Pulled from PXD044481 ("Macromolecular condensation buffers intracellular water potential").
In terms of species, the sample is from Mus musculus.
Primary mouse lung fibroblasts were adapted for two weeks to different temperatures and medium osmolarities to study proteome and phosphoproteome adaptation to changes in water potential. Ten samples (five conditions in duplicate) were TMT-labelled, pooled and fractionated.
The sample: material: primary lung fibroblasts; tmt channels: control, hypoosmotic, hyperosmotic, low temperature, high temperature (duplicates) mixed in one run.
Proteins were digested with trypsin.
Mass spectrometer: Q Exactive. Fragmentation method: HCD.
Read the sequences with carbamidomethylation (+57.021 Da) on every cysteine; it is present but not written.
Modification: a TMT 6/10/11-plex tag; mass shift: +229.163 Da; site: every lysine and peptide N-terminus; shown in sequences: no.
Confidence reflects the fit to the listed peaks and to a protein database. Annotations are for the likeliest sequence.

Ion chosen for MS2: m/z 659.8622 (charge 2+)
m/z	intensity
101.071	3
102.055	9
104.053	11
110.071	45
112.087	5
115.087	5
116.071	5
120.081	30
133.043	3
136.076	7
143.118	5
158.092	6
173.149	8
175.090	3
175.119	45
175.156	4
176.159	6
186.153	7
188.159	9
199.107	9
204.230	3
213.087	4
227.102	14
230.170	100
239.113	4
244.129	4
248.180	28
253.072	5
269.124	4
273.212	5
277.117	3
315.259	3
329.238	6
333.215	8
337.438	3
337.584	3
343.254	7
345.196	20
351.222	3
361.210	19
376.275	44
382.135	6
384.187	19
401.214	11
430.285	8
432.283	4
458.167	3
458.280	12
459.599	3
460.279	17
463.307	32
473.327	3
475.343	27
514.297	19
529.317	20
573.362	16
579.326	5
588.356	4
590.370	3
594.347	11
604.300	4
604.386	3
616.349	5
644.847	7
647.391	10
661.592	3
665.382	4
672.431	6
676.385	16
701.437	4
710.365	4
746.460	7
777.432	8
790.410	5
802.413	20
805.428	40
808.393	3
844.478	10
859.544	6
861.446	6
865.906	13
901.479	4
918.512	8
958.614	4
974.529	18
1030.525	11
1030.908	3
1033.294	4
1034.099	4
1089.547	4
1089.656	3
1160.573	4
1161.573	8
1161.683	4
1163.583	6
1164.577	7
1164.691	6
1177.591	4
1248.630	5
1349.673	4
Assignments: 175.119 y_1 +R, 401.214 y_3 +PE, 514.297 y_4 +I, 790.410 y_6 +FE, 861.446 y_7 +A, 974.529 y_8 +L, 345.196 b_1 +D, 458.280 b_2 +L, 529.317 b_3 +A, 676.385 b_4 +F, 805.428 b_5 +E, 918.512 b_6 +I, 158.092 y_1-NH3, 384.187 y_3-NH3, 430.285 a_2, 777.432 a_5, 102.055 imm(E), 112.087 imm(R-NH3), 120.081 imm(F), 230.170 tag ion
Candidates, best first:
- DLAFEIPER, probability 0.99
Modified residues: only the fixed ones | Mass error: -2.5 ppm | Share of listed intensity explained: 39% | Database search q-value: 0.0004 | Source protein: KAT8 regulatory NSL complex subunit 3 (Kansl3, A2RSY1) | Neutral mass: 1317.710 Da | Order taken from the database: P7-E8